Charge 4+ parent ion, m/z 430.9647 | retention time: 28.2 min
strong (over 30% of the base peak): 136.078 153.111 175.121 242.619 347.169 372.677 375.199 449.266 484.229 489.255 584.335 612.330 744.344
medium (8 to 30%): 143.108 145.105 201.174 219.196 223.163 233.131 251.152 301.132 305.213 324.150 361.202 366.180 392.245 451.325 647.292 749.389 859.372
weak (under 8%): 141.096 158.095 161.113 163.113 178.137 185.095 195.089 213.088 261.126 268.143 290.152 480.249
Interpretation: (+304.21)-SGYHIDPYHGDR, very high, 99%
Mods: an iTRAQ 8-plex tag on the N-terminus; Formula: C69[13C]7H109N22[15N]O23; Calculated monoisotopic mass: 1719.8272 Da; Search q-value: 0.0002; Precursor neutral mass: 1719.830 Da
Annotated peaks: Y immonium = 136.078; y1-NH3 = 158.095; y1 = 175.121; internal-DP-CO = 185.095; internal-HG = 195.089; internal-DP = 213.088; internal-PY-CO = 233.131; y4++ = 242.619; internal-HI = 251.152; internal-PY = 261.126; internal-YH = 301.132; intact tag = 305.213; y5++ = 324.150; y3 = 347.169; internal-HID = 366.180; y6++ = 372.677; b4++ = 375.199; b1 = 392.245; b2 = 449.266; b6-H2O++ = 480.249; y4 = 484.229; b6++ = 489.255; a3 = 584.335; b3 = 612.330; y5 = 647.292; y6 = 744.344; b4 = 749.389; y7 = 859.372

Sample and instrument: Organisms in this study: Lupinus albus and Lupinus mutabilis. Conditions of this sample: material: embryonic axes; time: 96 h in vitro culture; medium: Heller medium. Peptides were produced with trypsin as the protease. Run on Q Exactive.